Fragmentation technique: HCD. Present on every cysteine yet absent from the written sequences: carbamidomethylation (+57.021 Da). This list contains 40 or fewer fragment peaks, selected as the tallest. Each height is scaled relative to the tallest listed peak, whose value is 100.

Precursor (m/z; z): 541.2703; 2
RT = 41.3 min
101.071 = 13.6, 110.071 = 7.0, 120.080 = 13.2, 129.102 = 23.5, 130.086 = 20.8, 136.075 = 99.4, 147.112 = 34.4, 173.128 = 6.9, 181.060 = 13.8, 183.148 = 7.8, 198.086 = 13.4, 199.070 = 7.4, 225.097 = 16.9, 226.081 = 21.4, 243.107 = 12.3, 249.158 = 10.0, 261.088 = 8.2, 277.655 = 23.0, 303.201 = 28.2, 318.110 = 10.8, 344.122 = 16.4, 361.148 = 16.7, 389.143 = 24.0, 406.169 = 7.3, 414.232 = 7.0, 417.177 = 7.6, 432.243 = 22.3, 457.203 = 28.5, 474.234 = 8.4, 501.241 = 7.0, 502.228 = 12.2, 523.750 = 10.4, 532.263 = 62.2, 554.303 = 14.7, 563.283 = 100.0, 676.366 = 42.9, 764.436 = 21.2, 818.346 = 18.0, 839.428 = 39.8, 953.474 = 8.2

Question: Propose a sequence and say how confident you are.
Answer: QNYIMEGVK
Reliability: almost certain

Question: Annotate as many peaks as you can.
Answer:
- 147.112: y1
- 303.201: y3
- 432.243: y4
- 563.283: y5
- 676.366: y6
- 839.428: y7
- 953.474: y8
- 243.107: b2
- 406.169: b3
- 129.102: y1-H2O
- 130.086: y1-NH3
- 414.232: y4-H2O
- 225.097: b2-H2O
- 226.081: b2-NH3
- 389.143: b3-NH3
- 501.241: b4-H2O
- 502.228: b4-NH3
- 818.346: b7-H2O
- 101.071: a1
- 532.263: prec-H2O²⁺
- 261.088: int. ME
- 318.110: int. MEG
- 417.177: int. MEGV
- 136.075: Y immonium

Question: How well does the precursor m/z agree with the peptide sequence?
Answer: Error in ppm: -1.2 (calculated m/z 541.2710).

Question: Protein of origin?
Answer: E3 ubiquitin-protein ligase RNF114 (RNF114, Q9Y508), residues 114 to 122.

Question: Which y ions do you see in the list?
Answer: y1, y3, y4, y5, y6, y7 and y8.